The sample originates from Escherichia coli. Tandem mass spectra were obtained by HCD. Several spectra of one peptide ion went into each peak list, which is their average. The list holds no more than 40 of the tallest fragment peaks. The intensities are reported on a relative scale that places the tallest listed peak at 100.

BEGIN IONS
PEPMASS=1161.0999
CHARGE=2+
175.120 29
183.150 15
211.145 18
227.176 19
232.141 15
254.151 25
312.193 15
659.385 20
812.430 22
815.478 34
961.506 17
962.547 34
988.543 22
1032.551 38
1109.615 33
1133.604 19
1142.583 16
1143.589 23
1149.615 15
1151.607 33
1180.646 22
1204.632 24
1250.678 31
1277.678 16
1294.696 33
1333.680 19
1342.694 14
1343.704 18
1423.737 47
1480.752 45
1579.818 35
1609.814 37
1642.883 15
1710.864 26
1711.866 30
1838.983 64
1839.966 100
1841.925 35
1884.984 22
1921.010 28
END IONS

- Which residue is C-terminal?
  Arginine (R)

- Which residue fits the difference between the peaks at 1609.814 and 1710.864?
  They sit 101.050 apart, and that matches threonine (T) (residue mass 101.048).

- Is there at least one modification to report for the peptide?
  No, none to report.

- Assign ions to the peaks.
  175.12 y1, 659.39 y6, 815.48 y8, 962.55 y9, 1109.62 y10, 1180.65 y11, 1294.70 y12, 1423.74 y13, 1609.81 y14, 1710.86 y15, 1921.01 y17, 1277.68 y12-NH3, 254.15 b3-H2O, 312.19 internal-PLT, 1711.87 y15 iso1

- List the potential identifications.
  ASIEPLTWENAFFGVNSAIVR
ID confidence: very strong

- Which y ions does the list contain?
  y1, y6, y8, y9, y10, y11, y12, y13, y14, y15 and y17.

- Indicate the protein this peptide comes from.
  dTDP-fucosamine acetyltransferase (wecD, P27832), residues 5 to 25.

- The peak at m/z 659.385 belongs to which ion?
  m/z 659.385 is assigned as y6, that is, the last 6 residues (NSAIVR), charge 1+.